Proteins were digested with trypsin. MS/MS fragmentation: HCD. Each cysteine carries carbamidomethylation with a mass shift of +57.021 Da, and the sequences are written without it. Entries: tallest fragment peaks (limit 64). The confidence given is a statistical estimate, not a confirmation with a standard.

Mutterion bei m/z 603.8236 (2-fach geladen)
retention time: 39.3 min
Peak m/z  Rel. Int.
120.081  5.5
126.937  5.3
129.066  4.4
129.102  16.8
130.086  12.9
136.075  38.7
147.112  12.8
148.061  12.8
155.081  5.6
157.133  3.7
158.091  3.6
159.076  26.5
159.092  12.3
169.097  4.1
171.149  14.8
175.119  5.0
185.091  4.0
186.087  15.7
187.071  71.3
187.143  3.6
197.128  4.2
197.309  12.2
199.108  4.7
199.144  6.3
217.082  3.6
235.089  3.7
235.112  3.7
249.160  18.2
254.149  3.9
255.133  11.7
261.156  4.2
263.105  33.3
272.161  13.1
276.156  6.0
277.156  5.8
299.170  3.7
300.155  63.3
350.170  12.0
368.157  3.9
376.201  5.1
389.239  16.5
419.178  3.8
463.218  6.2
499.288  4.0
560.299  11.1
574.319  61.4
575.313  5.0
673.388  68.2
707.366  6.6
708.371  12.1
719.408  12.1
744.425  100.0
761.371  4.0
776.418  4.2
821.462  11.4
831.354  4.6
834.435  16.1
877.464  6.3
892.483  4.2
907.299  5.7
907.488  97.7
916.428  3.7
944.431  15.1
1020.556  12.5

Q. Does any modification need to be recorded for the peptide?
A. Modifications to report: none.

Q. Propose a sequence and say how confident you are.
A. DALYAVGQLEK
Certainty: 99%
Competing matches: none

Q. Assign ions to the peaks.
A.
mz,ion
129.10,y1-H2O
130.09,y1-NH3
136.08,Imm-Y
147.11,y1
158.09,internal GQ-CO
159.08,a2
186.09,internal GQ
187.07,b2
249.16,internal LY-CO
272.16,a3
276.16,y2
277.16,internal LY
299.17,internal GQL
300.16,b3
389.24,y3
463.22,b4
499.29,y4-H2O
574.32,y5
673.39,y6
744.43,y7
907.49,y8